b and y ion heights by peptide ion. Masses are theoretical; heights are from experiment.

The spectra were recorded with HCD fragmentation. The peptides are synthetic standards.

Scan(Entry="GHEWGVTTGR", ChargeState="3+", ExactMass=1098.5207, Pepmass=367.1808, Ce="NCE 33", moz=[666.2994, 590.3256, 567.2310, 533.3042, 510.2096, 434.2358, 333.1881, 324.1302, 284.1191, 232.1404, 217.6215, 195.0876, 175.1190], rel=[50, 20, 480, 20, 40, 1000, 580, 270, 10, 360, 20, 410, 290], ann=["b6", "y6", "b5", "y5", "b4", "y4", "y3", "b3", "b5^2", "y2", "y4^2", "b2", "y1"])

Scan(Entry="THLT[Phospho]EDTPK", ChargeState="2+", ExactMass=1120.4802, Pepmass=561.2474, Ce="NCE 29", moz=[883.3809, 878.3292, 777.2815, 770.2968, 589.2828, 510.7235, 460.2402, 352.1979, 345.2133, 244.1656, 239.1139, 147.1128], rel=[200, 120, 160, 60, 120, 430, 100, 290, 260, 550, 1000, 200], ann=["y7", "b7", "b6", "y6", "y5", "y8^2", "y4", "b3", "y3", "y2", "b2", "y1"])

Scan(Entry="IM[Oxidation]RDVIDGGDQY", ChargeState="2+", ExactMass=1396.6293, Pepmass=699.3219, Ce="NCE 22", moz=[1284.5525, 1216.5626, 1137.5171, 1088.5040, 973.4772, 916.4557, 859.4342, 767.3206, 744.4073, 654.2366, 642.7799, 631.3232, 608.7850, 544.7557, 539.2096, 532.2548, 487.2422, 482.1881, 458.7315, 430.2207, 425.1667, 417.2278, 310.1397, 261.1267, 182.0812], rel=[10, 90, 50, 330, 140, 100, 320, 110, 730, 300, 20, 300, 1000, 610, 160, 50, 40, 30, 20, 60, 70, 40, 270, 50, 110], ann=["y11", "b11", "y10", "b10", "b9", "b8", "b7", "y7", "b6", "y6", "y11^2", "b5", "b11^2", "b10^2", "y5", "b4", "b9^2", "y4", "b8^2", "b7^2", "y3", "b3", "y2", "b2", "y1"])

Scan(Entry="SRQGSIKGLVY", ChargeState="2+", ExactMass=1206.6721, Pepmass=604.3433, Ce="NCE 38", moz=[927.5370, 814.4530, 757.4315, 629.3365, 579.3501, 516.2525, 513.8063, 464.2722, 407.7301, 379.2194, 372.1990, 281.1496, 258.6299, 244.1404, 182.0812], rel=[250, 460, 800, 970, 40, 380, 70, 460, 1000, 60, 40, 240, 20, 100, 220], ann=["b9", "b8", "b7", "b6", "y5", "b5", "b10^2", "b9^2", "b8^2", "b7^2", "b3", "y2", "b5^2", "b2", "y1"])

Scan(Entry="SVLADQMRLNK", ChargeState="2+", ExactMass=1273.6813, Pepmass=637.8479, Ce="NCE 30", moz=[1128.5830, 1088.5881, 975.5040, 904.4669, 901.4560, 789.4399, 661.3814, 594.3319, 544.7977, 530.3409, 488.2556, 486.2558, 452.7371, 395.2236, 374.2398, 371.2289, 300.1918, 261.1557, 187.1077, 147.1128], rel=[110, 570, 830, 410, 40, 350, 110, 40, 1000, 90, 200, 30, 120, 100, 40, 40, 330, 120, 640, 410], ann=["b10", "y9", "y8", "y7", "b8", "y6", "y5", "y10^2", "y9^2", "y4", "y8^2", "b5", "y7^2", "y6^2", "y3", "b4", "b3", "y2", "b2", "y1"])

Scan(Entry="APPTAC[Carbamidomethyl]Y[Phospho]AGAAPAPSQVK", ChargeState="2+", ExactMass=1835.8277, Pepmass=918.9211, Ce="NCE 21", moz=[1690.7295, 1668.7451, 1591.6610, 1470.6447, 1399.6075, 1279.5177, 1239.5769, 1111.4279, 1040.3907, 996.5472, 969.3536, 925.5101, 912.3322, 883.4026, 868.4887, 841.2950, 834.8762, 797.4516, 726.4145, 629.3617, 598.2654, 558.3246, 438.2347, 367.1976, 266.1499, 246.1812, 169.0972, 147.1128], rel=[20, 170, 20, 90, 200, 310, 80, 860, 370, 140, 90, 200, 190, 650, 80, 140, 760, 420, 1000, 20, 90, 430, 170, 80, 20, 30, 150, 20], ann=["b17", "y16", "b16", "y14", "y13", "b13", "y12", "b11", "b10", "y11", "b9", "y10", "b8", "y17^2", "y9", "b7", "y16^2", "y8", "y7", "y6", "b6", "y5", "b5", "b4", "b3", "y2", "b2", "y1"])

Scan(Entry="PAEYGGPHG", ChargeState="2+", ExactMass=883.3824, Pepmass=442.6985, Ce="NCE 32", moz=[787.3369, 716.2998, 672.2988, 587.2573, 575.2460, 461.2031, 424.1939, 405.1825, 367.1725, 310.1510, 298.1397, 213.0982, 169.0972], rel=[1000, 590, 30, 570, 120, 30, 440, 30, 230, 300, 310, 180, 700], ann=["y8", "y7", "b7", "y6", "b6", "b4", "y5", "b8^2", "y4", "y3", "b3", "y2", "b2"])

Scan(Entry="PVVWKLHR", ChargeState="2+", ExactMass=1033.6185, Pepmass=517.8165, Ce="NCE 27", moz=[937.5731, 860.5141, 838.5046, 739.4362, 610.3712, 553.3569, 482.2762, 469.2902, 425.2619, 419.7560, 312.1779, 296.1969, 197.1284, 175.1190], rel=[110, 80, 1000, 800, 70, 300, 80, 340, 180, 560, 130, 340, 890, 400], ann=["y7", "b7", "y6", "y5", "b5", "y4", "b4", "y7^2", "y3", "y6^2", "y2", "b3", "b2", "y1"])

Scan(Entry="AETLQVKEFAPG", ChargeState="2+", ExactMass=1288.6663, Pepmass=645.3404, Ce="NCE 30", moz=[1117.5887, 1089.5939, 1046.5516, 899.4833, 875.4622, 770.4407, 747.4036, 648.3351, 642.3457, 543.2773, 415.2187, 302.1347, 244.1292, 201.0870, 173.0921], rel=[110, 20, 40, 40, 30, 10, 30, 30, 60, 50, 30, 80, 50, 80, 1000], ann=["b10", "y10", "b9", "b8", "y8", "b7", "y7", "y6", "b6", "b5", "b4", "b3", "y3", "b2", "y2"])